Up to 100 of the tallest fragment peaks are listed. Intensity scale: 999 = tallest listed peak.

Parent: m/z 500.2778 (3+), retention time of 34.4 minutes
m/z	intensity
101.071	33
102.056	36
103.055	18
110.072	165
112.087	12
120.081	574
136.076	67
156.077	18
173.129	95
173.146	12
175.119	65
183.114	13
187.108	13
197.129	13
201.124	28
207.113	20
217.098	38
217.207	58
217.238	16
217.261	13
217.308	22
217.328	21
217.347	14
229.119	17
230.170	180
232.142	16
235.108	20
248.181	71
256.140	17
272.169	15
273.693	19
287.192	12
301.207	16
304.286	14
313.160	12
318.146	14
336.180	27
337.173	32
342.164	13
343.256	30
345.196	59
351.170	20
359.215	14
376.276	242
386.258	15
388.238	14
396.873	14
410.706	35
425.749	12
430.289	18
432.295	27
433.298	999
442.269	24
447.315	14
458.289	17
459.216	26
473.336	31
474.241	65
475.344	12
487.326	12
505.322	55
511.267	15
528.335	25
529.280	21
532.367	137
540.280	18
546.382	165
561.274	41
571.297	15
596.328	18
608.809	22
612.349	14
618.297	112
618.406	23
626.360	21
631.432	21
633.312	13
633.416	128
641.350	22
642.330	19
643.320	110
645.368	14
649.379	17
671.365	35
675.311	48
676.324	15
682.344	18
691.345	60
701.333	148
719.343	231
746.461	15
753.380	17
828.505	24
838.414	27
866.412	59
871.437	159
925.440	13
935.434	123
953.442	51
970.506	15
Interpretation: (tmt)-EDSGTFSLGK(tmt)
Estimated probability: 0.99
Calculated mass: 1497.8081 Da
Error: +2.3 ppm
Intensity explained: 62%
Taxon: Rattus norvegicus
Neutral mass: 1497.812 Da
Interpreted peaks: {"376.276": "y1", "433.298": "y2", "546.382": "y3", "273.693": "y3++", "633.416": "y4", "359.215": "b1", "474.241": "b2", "561.274": "b3", "618.297": "b4", "719.343": "b5", "866.412": "b6", "953.442": "b7", "701.333": "b5-H2O", "935.434": "b7-H2O", "691.345": "a5", "838.414": "a6", "173.129": "internal-SL-CO", "183.114": "internal-SL-H2O", "201.124": "internal-SL", "207.113": "internal-FS-CO", "217.098": "internal-FS-H2O", "235.108": "internal-FS", "102.056": "imm. E", "120.081": "imm. F", "230.170": "cleaved tag"}

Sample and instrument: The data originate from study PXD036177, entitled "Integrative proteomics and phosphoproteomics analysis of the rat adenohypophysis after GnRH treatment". Derived from Rattus norvegicus. Protease for the digest: trypsin. Precursors were fragmented using HCD; instrument: Q Exactive HF.